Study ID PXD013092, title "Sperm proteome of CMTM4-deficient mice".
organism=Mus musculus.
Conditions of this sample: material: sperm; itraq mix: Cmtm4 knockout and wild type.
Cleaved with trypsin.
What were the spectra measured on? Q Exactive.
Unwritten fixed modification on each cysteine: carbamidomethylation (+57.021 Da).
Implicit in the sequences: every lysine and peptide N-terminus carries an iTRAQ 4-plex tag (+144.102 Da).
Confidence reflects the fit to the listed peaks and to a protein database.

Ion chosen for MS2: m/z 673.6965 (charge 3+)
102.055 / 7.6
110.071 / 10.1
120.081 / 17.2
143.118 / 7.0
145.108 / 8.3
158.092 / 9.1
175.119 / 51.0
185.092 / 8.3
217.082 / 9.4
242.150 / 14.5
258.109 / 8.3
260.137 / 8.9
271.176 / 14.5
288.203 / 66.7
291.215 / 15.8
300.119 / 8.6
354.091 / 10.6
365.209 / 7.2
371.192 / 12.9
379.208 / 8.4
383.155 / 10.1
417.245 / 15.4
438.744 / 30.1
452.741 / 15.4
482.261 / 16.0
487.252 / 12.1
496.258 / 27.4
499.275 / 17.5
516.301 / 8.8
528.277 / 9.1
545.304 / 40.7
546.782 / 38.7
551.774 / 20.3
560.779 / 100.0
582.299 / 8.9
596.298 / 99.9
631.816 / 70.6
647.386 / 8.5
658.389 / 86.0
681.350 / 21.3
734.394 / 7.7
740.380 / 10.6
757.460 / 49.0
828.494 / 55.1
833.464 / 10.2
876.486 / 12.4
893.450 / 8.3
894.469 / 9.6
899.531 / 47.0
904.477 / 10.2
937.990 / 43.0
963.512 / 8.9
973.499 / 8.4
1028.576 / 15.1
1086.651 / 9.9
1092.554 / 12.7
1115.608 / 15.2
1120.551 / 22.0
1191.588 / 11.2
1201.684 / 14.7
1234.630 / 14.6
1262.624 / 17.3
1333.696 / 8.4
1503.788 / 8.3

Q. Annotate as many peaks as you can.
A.
m/z 175.12: y1
m/z 288.20: y2
m/z 417.25: y3
m/z 545.30: y4
m/z 658.39: y5
m/z 757.46: y6
m/z 828.49: y7
m/z 899.53: y8
m/z 1028.58: y9
m/z 1115.61: y10
m/z 1503.79: y14
m/z 894.47: y16^2
m/z 516.30: b3
m/z 379.21: b6^2
m/z 904.48: b7
m/z 452.74: b7^2
m/z 496.26: b8^2
m/z 1120.55: b9
m/z 560.78: b9^2
m/z 1191.59: b10
m/z 596.30: b10^2
m/z 1262.62: b11
m/z 631.82: b11^2
m/z 681.35: b12^2
m/z 158.09: y1-NH3
m/z 271.18: y2-NH3
m/z 528.28: y4-NH3
m/z 499.28: b3-NH3
m/z 740.38: b6-NH3
m/z 973.50: b8-H2O
m/z 487.25: b8-H2O^2
m/z 551.77: b9-H2O^2
m/z 876.49: a7
m/z 1092.55: a9
m/z 1234.63: a11
m/z 185.09: int PS
m/z 217.08: int SE
m/z 242.15: int LQ
m/z 258.11: int QE
m/z 371.19: int LQE
m/z 102.06: imm. E
m/z 120.08: imm. F
m/z 145.11: whole tag

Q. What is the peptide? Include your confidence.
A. SQRPSGFSEAAVLQEIR
Confidence: confident, 99%

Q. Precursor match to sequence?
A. The calculated m/z is 673.6962, so the error is +0.5 ppm.